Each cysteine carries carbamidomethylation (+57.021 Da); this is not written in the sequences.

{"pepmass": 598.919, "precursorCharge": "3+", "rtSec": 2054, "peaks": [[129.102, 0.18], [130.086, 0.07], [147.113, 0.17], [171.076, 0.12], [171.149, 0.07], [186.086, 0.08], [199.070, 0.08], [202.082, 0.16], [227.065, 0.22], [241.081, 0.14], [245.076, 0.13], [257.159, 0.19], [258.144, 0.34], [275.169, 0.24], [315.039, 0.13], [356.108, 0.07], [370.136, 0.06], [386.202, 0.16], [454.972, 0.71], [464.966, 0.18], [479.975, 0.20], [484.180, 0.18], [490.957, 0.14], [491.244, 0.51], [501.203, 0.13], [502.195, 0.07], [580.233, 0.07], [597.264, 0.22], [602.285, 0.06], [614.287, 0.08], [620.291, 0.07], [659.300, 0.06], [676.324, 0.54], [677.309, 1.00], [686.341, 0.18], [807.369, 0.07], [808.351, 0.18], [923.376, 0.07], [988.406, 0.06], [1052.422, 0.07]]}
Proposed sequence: NSGQNLEEDMGQ(deam)SEQK [confident, 99%]
PTMs: deamidation on Q12
Molecular formula: C69H111N21O33S
Calculated monoisotopic mass: 1793.7374 Da
Matched intensity: 62%
Bonds covered: 11 of 15
Taxon: Homo sapiens
Assignments:
y1 147.113
y2 275.169
y4 491.244
y5 620.291
y6 677.309
y7 808.351
y8 923.376
y9 1052.422
b2 202.082
b5 501.203
b6 614.287
y1-H2O 129.102
y1-NH3 130.086
y2-H2O 257.159
y2-NH3 258.144
y3-H2O 386.202
y5-H2O 602.285
y6-H2O 659.300
b4-NH3 370.136
b5-NH3 484.180
b6-NH3 597.264
GQ internal 186.086
ED-H2O internal 227.065
ED internal 245.076

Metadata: Sample species: Homo sapiens. Protease used: trypsin. Precursors were fragmented using HCD.